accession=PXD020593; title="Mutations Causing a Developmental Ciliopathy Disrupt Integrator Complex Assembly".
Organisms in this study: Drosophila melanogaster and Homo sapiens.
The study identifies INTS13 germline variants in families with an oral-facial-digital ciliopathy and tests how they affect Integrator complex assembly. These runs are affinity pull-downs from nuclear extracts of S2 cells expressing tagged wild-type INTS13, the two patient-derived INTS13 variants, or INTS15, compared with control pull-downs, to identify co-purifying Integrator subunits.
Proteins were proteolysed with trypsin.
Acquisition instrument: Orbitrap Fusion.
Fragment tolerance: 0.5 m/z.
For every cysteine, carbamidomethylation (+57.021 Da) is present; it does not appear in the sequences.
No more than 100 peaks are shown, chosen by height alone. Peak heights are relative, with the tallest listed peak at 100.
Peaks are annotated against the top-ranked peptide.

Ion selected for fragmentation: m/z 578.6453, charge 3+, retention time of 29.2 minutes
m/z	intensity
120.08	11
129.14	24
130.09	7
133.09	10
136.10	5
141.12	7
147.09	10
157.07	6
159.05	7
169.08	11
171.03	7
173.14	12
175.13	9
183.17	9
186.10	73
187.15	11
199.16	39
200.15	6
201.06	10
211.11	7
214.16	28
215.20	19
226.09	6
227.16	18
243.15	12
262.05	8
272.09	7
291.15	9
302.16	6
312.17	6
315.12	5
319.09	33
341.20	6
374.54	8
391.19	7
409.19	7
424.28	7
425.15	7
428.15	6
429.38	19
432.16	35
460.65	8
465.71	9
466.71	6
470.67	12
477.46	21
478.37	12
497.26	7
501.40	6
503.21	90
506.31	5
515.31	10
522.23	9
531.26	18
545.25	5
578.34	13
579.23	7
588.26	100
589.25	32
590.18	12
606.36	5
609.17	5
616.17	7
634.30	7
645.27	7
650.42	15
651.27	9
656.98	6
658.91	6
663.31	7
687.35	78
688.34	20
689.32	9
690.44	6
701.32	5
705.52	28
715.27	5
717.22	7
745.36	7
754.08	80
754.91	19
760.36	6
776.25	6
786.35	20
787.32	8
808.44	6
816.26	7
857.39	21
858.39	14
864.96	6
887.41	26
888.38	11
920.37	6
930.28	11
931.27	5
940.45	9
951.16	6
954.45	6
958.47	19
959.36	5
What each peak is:
m/z 175.13: y1+
m/z 262.05: y2+
m/z 319.09: y3+
m/z 432.16: y4+
m/z 531.26: y5+
m/z 588.26: y6+
m/z 687.35: y7+
m/z 786.35: y8+
m/z 887.41: y9+
m/z 958.47: y10+
m/z 214.16: b2+
m/z 315.12: b3+
m/z 503.21: b5+
m/z 663.31: b6+
m/z 776.25: b7+
m/z 157.07: y1-H2O+
m/z 940.45: y10-H2O+
m/z 465.71: b9-H2O++
m/z 515.31: b10-H2O++
m/z 186.10: a2+
m/z 589.25: y6+ M+1
m/z 688.34: y7+ M+1
m/z 787.32: y8+ M+1
m/z 888.38: y9+ M+1
m/z 959.36: y10+ M+1
Top candidate: NVTSTCIATVVGVLGSR - 99%
Modified residues: only the fixed ones; Elemental formula: C72H128N22O25S; Theoretical neutral mass: 1732.9142 Da; Precursor mass error: -0.1 ppm; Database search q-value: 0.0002; Protein's organism: Drosophila melanogaster; Order not shown by the fragments: N1-V2, S4-T5